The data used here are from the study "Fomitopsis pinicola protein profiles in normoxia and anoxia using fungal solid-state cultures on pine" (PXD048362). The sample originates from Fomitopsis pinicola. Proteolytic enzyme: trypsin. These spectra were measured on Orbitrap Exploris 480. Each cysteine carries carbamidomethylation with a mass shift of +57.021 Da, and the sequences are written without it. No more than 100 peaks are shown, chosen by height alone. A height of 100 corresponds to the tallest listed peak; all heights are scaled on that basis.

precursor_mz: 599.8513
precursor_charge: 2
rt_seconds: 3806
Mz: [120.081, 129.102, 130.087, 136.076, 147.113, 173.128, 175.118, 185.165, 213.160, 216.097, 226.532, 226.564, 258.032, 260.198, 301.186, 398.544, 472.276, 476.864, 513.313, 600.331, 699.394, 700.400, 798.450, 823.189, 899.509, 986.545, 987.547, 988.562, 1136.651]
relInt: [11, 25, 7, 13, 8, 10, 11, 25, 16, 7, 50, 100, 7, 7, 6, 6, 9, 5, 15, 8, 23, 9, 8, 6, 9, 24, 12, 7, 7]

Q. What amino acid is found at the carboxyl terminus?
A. R = arginine.

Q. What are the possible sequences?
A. VLSTVWPAVAR
Assignment confidence: 99%
Alternative assignments: none

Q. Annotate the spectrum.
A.
185.165,a2
986.545,y9
699.394,y6
213.160,b2
513.313,y5
987.547,y9 M+1
175.118,y1
700.400,y6 M+1
899.509,y8

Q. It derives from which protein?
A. glutamate-5-semialdehyde dehydrogenase (FOMPIDRAFT_135963, S8ECU8, Fomitopsis schrenkii), residues 275 to 285.